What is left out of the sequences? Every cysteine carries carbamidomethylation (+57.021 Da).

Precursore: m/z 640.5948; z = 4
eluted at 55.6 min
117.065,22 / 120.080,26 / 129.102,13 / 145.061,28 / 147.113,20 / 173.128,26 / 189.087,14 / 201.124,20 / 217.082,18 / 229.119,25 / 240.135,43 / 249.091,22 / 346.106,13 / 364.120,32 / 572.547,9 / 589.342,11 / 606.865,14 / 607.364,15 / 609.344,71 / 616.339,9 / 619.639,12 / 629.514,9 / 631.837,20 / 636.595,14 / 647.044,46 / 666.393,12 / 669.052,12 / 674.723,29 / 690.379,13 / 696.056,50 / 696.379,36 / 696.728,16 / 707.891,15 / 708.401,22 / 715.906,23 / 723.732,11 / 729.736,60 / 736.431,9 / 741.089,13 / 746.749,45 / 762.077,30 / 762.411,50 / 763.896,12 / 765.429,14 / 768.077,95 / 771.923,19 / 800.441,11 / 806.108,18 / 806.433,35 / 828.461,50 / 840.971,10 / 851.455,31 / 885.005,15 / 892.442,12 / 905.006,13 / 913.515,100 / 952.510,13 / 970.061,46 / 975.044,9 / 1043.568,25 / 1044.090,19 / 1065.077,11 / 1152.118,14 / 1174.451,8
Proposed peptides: {"GSLDTM[Oxidation]LGLLQSDLSRRGVPTQAK": "99%"}
Matched intensity: 57% | Source protein: Transforming growth factor beta-1-induced transcript 1 protein (TGFB1I1, O43294) | Location: 202-225 | Protein's organism: Homo sapiens | Precursor neutral mass: 2558.350 Da | Residues whose order the peaks leave open: G1-S2, S12-D13, L14-A23
Fragment matches: {"a2": 117.065, "y1-H2O": 129.102, "b2": 145.061, "y1": 147.113, "internal-DT-CO": 189.087, "y2-NH3": 201.124, "internal-DT": 217.082, "internal-LD": 229.119, "b3-H2O": 240.135, "internal-TM[Oxidation]": 249.091, "internal-DTM[Oxidation]-H2O": 346.106, "internal-DTM[Oxidation]": 364.120, "y11^2": 606.865, "y11^2+i": 607.364, "y17^3": 609.344, "y18^3": 647.044, "y19^3": 696.056, "y13^2": 707.891, "y20^3": 729.736, "y21^3": 768.077, "y14^2": 771.923, "y15^2": 828.461, "y16^2": 885.005, "y17-NH3^2": 905.006, "y17^2": 913.515, "y18^2": 970.061, "y19^2": 1043.568}

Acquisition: The sample was sourced from Homo sapiens. Peptides were produced with trypsin as the protease. MS/MS fragmentation: HCD.